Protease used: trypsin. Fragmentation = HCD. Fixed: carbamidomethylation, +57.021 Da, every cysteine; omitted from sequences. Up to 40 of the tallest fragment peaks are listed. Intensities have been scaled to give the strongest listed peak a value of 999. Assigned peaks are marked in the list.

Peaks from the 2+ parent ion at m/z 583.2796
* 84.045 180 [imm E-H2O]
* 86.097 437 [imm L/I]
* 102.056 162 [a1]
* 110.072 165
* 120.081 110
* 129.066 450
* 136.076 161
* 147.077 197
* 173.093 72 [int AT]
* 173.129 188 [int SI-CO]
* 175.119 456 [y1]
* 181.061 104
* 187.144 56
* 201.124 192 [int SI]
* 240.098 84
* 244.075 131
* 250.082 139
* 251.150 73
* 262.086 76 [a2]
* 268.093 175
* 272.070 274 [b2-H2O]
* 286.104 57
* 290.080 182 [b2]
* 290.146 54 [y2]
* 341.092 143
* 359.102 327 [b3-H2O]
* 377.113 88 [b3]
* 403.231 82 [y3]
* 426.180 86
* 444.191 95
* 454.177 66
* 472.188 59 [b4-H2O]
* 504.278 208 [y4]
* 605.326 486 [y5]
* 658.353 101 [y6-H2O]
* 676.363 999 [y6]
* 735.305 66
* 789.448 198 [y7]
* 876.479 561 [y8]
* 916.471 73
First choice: ECSIATTLDR (99%)
Elemental formula: C46H80N14O19S
Mass error: +0.1 ppm
Cleavages seen: 8 of 9
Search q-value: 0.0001